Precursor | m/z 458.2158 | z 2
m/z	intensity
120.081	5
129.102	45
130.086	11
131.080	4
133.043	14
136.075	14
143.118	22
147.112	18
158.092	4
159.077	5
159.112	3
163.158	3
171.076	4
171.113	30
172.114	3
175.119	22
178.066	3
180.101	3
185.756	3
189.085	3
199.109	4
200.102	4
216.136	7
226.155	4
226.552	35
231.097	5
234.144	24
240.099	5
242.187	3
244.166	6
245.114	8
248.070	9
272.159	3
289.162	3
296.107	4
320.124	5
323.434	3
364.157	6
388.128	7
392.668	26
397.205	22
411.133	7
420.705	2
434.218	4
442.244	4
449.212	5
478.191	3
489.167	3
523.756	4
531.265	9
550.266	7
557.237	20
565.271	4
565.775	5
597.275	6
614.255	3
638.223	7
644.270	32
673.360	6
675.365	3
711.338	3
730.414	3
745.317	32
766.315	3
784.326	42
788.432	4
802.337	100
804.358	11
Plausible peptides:
1. LGTSC[Carbamidomethyl]YSK: 0.99
Mods: carbamidomethylation on C5; Precursor mass error: +0.3 ppm; Intensity explained: 69%; Backbone bonds with an ion: 7 of 7; Protein: 4Fe-4S dicluster domain-containing protein (CBS1_01710, A0ABX5QQC3); Species: Fervidobacterium changbaicum; Residues whose order the peaks leave open: none
Annotated peaks: 147.112 y1; 234.144 y2; 397.205 y3; 557.237 y4; 644.270 y5; 745.317 y6; 802.337 y7; 171.113 b2; 272.159 b3; 129.102 y1-H2O; 130.086 y1-NH3; 216.136 y2-H2O; 364.157 y6-H2O²⁺; 784.326 y7-H2O; 392.668 y7-H2O²⁺; 143.118 a2; 244.166 a3; 449.212 p-H2O²⁺; 131.080 internal GT-CO; 159.077 internal GT; 171.076 internal TS-H2O; 189.085 internal TS; 248.070 internal SC[Carbamidomethyl]; 411.133 internal SC[Carbamidomethyl]Y; 133.043 immonium C(cam); 136.075 immonium Y; 172.114 b2+i

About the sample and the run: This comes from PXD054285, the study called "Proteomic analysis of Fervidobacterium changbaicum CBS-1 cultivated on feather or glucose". The biological source of the sample is Fervidobacterium changbaicum. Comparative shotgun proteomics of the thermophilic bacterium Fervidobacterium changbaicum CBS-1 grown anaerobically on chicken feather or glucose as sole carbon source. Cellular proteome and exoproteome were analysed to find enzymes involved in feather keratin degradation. Experimental condition: strain: CBS-1; genome: CP026721. Cleaved with trypsin. The experiment used Orbitrap Exploris 480 as its mass spectrometer.